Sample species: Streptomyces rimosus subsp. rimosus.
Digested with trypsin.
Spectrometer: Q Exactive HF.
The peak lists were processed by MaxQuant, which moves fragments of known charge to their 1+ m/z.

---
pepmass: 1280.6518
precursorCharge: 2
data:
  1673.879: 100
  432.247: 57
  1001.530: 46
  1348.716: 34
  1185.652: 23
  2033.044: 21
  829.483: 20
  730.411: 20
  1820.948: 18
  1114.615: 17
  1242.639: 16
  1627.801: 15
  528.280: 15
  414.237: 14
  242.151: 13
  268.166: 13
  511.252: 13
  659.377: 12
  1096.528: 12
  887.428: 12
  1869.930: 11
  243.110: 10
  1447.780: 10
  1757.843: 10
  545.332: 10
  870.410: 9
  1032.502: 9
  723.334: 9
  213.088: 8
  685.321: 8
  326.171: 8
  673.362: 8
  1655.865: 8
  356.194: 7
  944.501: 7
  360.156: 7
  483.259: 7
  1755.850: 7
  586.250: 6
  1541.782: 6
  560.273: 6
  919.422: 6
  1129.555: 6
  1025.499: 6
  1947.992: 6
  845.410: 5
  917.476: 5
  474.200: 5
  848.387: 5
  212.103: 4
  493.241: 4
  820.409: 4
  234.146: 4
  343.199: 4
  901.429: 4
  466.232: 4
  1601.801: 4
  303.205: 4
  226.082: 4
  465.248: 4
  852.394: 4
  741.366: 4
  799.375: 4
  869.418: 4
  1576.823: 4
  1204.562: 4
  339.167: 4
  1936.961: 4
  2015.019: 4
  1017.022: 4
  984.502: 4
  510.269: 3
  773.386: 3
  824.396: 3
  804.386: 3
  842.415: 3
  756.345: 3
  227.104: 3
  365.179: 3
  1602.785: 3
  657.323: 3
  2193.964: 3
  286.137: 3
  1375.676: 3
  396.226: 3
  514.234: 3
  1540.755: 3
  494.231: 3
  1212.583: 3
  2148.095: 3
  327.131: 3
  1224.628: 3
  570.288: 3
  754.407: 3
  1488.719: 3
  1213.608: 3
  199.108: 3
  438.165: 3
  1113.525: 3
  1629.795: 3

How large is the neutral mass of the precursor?
2559.289 Da, which is the difference m/z − 1.00728 multiplied by 2.

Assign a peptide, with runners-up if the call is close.
ATLQNPDFPEVYAIGDVANLPTSK 0.99

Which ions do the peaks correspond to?
234.15 = y2, 432.25 = y4, 545.33 = y5, 659.38 = y6, 730.41 = y7, 829.48 = y8, 944.50 = y9, 1001.53 = y10, 1114.62 = y11, 1185.65 = y12, 1348.72 = y13, 1447.78 = y14, 1576.82 = y15, 1673.88 = y16, 1820.95 = y17, 2033.04 = y19, 1017.02 = y19 2+, 414.24 = b4, 528.28 = b5, 887.43 = b8, 1113.53 = b10, 1212.58 = b11, 984.50 = y10-NH3, 1655.87 = y16-H2O, 2015.02 = y19-H2O, 1129.56 = y21-NH3 2+, 268.17 = b3-H2O, 396.23 = b4-H2O, 510.27 = b5-H2O, 511.25 = b5-NH3, 723.33 = b7-NH3, 869.42 = b8-H2O, 870.41 = b8-NH3, 1541.78 = b14-H2O, 199.11 = internal-PT, 212.10 = internal-NP, 213.09 = internal-PD, 227.10 = internal-PE, 242.15 = internal-LQ, 243.11 = internal-QN, 326.17 = internal-PEV, 327.13 = internal-NPD, 343.20 = internal-TLQ, 356.19 = internal-LQN, 360.16 = internal-PDF, 474.20 = internal-NPDF, 560.27 = internal-PEVYA, 586.25 = internal-PDFPE, 673.36 = internal-PEVYAI, 685.32 = internal-PDFPEV